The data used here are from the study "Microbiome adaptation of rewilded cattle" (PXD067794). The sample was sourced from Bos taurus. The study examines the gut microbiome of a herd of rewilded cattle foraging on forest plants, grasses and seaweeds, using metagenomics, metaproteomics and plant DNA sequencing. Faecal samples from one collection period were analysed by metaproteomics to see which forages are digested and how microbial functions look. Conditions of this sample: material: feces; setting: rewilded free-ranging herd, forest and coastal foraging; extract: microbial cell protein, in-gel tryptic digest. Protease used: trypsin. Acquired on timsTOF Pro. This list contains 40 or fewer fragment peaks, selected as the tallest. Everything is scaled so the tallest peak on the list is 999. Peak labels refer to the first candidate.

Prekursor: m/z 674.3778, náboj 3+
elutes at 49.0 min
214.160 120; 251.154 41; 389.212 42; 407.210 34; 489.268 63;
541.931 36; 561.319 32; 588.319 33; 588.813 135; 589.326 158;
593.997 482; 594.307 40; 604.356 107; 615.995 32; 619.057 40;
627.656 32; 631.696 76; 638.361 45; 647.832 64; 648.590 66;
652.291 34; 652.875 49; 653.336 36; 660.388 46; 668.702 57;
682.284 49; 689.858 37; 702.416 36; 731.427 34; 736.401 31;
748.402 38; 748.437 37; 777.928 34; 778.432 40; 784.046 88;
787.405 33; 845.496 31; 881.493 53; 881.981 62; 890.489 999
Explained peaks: 389.212: y3, 588.813: y10^2+, 589.326: y5, 593.997: y15^3+, 604.356: PQHLK internal, 668.702: precursor-NH3^3+, 702.416: y6, 777.928: y13^2+, 778.432: y13^2+ 13C, 845.496: b7, 881.981: y15-NH3^2+, 890.489: y15^2+
ID: (cam)-ALPQHLKPFETLLSQNK
Match confidence: very low
Other candidates: none found
Measured neutral mass: 2020.112 Da